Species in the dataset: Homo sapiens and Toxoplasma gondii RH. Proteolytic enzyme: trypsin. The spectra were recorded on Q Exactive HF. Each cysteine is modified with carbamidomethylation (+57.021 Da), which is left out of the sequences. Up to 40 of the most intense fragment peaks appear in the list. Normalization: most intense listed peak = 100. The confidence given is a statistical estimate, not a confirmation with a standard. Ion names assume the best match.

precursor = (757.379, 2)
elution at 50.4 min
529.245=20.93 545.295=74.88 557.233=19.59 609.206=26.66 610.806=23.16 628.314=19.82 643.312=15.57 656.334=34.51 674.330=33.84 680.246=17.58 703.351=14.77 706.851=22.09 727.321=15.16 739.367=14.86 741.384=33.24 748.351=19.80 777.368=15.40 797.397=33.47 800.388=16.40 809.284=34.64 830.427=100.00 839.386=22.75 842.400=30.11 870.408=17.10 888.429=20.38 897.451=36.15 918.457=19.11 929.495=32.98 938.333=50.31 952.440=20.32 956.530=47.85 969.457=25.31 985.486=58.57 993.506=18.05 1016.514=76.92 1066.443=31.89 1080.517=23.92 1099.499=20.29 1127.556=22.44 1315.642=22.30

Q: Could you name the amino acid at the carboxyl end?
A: Lysine, symbol K.

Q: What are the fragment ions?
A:
m/z 545.30: y5
m/z 674.33: y6 +E
m/z 830.43: y8 +GV
m/z 929.50: y9 +V
m/z 1016.51: y10 +S
m/z 1315.64: y13 +GNQ
m/z 706.85: y14(2+) +P
m/z 969.46: b10
m/z 656.33: y6-H2O
m/z 1127.56: y11-NH3
m/z 952.44: b10-NH3

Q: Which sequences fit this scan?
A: TPGNQSVGVEPDVSK
Estimated confidence: 99%

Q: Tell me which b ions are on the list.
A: b10.

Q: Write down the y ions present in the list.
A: y5, y6, y8, y9, y10, y13 and y14.

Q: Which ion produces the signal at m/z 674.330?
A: The signal at m/z 674.330 corresponds to y6, namely the last 6 residues (EPDVSK), charge 1+.